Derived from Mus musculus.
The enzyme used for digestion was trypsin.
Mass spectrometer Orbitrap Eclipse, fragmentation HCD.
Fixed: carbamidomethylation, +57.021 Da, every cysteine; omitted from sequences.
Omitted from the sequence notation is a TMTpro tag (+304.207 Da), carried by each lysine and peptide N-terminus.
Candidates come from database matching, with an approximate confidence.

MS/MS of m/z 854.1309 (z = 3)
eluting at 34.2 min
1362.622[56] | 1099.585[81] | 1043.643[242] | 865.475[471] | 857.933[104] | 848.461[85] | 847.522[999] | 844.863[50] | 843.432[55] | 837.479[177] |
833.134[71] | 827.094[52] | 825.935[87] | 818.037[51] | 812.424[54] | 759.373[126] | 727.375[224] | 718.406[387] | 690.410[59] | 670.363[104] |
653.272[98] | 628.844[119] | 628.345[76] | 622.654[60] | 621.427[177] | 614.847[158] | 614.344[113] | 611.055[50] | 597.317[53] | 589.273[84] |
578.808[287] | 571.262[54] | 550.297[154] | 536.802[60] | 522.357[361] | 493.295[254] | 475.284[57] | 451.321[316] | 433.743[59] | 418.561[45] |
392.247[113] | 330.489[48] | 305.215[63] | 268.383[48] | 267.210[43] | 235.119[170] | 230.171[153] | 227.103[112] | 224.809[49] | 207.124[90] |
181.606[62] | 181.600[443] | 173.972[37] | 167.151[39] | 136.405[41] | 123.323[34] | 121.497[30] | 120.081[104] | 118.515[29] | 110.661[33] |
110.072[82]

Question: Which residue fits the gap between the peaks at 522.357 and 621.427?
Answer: The spacing of 99.070 matches valine (V), whose residue mass is 99.068.

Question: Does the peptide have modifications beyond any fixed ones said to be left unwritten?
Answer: Yes, it has oxidation on M10.

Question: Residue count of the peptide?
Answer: A total of 18 residues.

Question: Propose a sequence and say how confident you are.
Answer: STPQFPHGVM[Oxidation]DPVPEVAK [confident, 99%]

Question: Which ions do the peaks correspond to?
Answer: immonium H at 110.072, immonium F at 120.081, internal-PH-CO at 207.124, internal-PE at 227.103, internal-PH at 235.119, cleaved tag at 305.215, b(1) at 392.247, y(1) at 451.321, b(2)-H2O at 475.284, b(2) at 493.295, y(2) at 522.357, b(7)++ at 550.297, b(8)++ at 578.808, y(3) at 621.427, b(9)++ at 628.345, internal-PHGVM[Oxidation]D at 653.272, a(4) at 690.410, b(4) at 718.406, b(11)++ at 759.373, a(5) at 837.479, y(5) at 847.522, y(13)++ at 848.461, b(5) at 865.475, y(7) at 1043.643, b(7) at 1099.585

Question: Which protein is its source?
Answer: Sphingosine-1-phosphate lyase 1 (Sgpl1, Q8R0X7), residues 286 to 303.